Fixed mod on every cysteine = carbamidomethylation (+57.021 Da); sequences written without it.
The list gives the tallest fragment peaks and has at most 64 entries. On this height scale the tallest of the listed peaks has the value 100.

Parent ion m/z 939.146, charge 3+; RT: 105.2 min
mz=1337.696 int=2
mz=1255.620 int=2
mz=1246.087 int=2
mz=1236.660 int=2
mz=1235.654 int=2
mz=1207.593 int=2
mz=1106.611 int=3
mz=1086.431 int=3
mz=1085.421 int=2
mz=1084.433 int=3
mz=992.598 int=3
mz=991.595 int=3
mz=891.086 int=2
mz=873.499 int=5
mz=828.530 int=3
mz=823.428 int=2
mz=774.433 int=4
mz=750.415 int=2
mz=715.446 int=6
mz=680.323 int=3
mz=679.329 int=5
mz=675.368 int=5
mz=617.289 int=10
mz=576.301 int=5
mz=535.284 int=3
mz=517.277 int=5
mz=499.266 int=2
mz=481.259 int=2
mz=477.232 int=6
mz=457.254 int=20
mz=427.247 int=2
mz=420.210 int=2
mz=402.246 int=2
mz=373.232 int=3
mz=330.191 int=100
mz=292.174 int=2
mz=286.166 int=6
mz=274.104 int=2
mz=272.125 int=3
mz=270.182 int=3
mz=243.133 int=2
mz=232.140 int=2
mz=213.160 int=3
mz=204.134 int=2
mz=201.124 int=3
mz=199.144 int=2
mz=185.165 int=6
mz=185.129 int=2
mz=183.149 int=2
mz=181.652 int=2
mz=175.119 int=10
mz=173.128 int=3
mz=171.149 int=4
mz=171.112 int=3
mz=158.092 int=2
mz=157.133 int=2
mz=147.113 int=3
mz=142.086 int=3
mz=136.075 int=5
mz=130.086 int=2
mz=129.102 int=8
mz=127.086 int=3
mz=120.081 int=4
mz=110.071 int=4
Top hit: VIGLDAGGGTALDDVDGTDSLVVVVGSEGK
Posterior probability: 90%
Explained intensity: 18% | Backbone bonds with an ion: 11 of 29 | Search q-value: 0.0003 | Protein: Uncharacterized tRNA/rRNA methyltransferase Rv3579c (Rv3579c, P9WFY5) | Species: Mycobacterium tuberculosis | Measured neutral mass: 2814.416 Da | Order taken from the database: V1-I2, L4-D14, V15-L21, S27-E28
Explained peaks: {"y1-H2O": 129.102, "y1-NH3": 130.086, "y1": 147.113, "a2": 185.165, "y2": 204.134, "b2": 213.160, "b3": 270.182, "y4": 420.210, "y5": 477.232, "y6": 576.301, "y7": 675.368, "y8": 774.433, "b10-H2O": 823.428, "y9": 873.499, "b14": 1255.620}

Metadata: The sample analysed here came from Mycobacterium tuberculosis H37Rv. Proteins were subjected to digestion with trypsin. Spectra from Orbitrap Eclipse.